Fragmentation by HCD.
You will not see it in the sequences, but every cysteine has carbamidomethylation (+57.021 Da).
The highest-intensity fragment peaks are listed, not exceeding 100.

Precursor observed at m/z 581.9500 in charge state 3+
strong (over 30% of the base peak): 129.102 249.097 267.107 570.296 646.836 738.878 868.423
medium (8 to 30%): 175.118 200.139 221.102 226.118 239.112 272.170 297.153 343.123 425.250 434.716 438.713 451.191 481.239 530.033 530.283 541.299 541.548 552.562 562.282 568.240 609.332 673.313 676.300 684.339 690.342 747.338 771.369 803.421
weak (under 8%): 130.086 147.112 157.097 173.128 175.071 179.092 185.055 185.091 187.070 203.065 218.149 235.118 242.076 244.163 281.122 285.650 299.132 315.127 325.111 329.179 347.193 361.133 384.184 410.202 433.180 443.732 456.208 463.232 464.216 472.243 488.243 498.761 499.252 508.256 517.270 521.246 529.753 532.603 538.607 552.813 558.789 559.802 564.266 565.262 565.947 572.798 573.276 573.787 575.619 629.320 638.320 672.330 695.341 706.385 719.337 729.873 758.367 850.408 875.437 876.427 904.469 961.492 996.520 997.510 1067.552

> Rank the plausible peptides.
(+43.01)-SHPSPQAKPSNPSNPR - highly likely, 90%

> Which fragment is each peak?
{"175.118": "y1", "272.170": "y2", "570.296": "y5", "285.650": "y5++", "684.339": "y6", "771.369": "y7", "868.423": "y8", "434.716": "y8++", "996.520": "y9", "498.761": "y9++", "1067.552": "y10", "646.836": "y12++", "738.878": "y14++", "538.607": "y15+++", "876.427": "b8", "438.713": "b8++", "850.408": "y8-H2O", "638.320": "y12-NH3++", "729.873": "y14-H2O++", "281.122": "int(PSN-H2O)", "297.153": "int(PQA)", "299.132": "int(PSN)", "384.184": "int(SPQA)", "410.202": "int(PSPQ)", "425.250": "int(PQAK)", "481.239": "int(PSPQA)", "609.332": "int(PSPQAK)"}